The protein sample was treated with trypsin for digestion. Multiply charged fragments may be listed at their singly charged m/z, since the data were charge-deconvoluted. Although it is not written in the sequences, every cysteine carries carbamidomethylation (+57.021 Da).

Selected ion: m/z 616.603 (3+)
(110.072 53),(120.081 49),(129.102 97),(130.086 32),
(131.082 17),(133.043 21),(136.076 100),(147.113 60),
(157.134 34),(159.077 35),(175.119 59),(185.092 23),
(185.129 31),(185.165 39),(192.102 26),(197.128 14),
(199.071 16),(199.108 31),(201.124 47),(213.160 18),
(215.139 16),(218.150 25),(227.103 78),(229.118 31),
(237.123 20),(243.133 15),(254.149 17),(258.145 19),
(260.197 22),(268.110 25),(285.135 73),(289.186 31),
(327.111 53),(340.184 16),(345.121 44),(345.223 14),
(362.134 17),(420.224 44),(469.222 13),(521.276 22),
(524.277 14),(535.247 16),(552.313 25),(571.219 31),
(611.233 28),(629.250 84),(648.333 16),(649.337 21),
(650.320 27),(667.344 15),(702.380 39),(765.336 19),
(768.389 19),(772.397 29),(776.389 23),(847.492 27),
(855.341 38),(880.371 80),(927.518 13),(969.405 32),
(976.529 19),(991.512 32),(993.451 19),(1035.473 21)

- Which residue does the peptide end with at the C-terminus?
  Residue: lysine (K).

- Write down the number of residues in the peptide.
  It has 16 residues.

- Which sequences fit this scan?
  - FHPSCPEIDDETMAAK, very high, 99%

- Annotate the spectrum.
  110.072 (imm. H) | 120.081 (imm. F) | 129.102 (y1-18) | 130.086 (y1-17) | 133.043 (imm. C(cam)) | 147.113 (y1) | 201.124 (y2-17) | 218.150 (y2) | 285.135 (b2) | 289.186 (y3) | 327.111 (internal PSC-18) | 340.184 (internal PEI) | 345.121 (internal PSC) | 420.224 (y4) | 469.222 (b4) | 521.276 (y5) | 571.219 (internal PSCPE) | 611.233 (b5-18) | 629.250 (b5) | 650.320 (y6) | 765.336 (y7) | 855.341 (b7) | 880.371 (y8) | 993.451 (y9)

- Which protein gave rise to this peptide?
  SFRICE_010174 (SFRICE_010174, A0A2H1WJX1, Spodoptera frugiperda), residues 93 to 108 (other genes whose proteins hold it: 2).

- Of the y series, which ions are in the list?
  y1, y2, y3, y4, y5, y6, y7, y8 and y9.

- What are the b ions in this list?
  b2, b4, b5 and b7.